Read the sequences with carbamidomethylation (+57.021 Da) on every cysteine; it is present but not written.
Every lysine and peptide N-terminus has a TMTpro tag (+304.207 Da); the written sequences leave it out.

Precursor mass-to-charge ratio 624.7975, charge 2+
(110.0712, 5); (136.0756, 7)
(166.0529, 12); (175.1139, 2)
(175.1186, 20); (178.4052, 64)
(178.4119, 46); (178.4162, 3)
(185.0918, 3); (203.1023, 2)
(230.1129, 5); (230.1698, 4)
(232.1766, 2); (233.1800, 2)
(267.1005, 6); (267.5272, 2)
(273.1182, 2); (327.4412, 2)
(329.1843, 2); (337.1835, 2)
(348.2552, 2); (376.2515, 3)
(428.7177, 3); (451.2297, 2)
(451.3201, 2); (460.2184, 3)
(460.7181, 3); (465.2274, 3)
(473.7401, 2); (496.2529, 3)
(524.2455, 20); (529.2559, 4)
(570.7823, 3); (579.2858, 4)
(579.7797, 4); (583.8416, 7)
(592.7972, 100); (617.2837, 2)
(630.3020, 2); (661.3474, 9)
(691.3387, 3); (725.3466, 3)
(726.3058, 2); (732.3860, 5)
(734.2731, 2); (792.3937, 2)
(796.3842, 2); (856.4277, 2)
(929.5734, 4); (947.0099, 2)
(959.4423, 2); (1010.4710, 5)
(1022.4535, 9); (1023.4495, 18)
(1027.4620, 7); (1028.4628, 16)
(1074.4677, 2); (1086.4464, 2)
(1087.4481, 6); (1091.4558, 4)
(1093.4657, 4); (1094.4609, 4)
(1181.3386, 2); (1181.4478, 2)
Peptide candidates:
#1 AM[+15.9949]SDAYDR | moderate
Measured neutral mass: 1247.580 Da
Fragment ions: 136.0756 (Y immonium) | 175.1186 (y1) | 273.1182 (y2-NH3) | 348.2552 (a1) | 376.2515 (b1) | 524.2455 (y4) | 592.7972 (precursor-CH4SO++) | 661.3474 (b4-CH4SO) | 725.3466 (b4) | 726.3058 (y6) | 732.3860 (b5-CH4SO) | 796.3842 (b5) | 959.4423 (b6) | 1010.4710 (b7-CH4SO) | 1074.4677 (b7)

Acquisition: The origin of the sample is Homo sapiens. Sample conditions: strain: HCT116; material: cell lysate; extract: soluble fraction after 48-58 °C heat gradient; multiplexed treatments: water control, O-acetyl-ADP-ribose, ADP-ribose, nicotinamide, NAD, AMP (1 mM each). The protease used was trypsin. The spectra come from Orbitrap Fusion Lumos, and fragmentation was by HCD.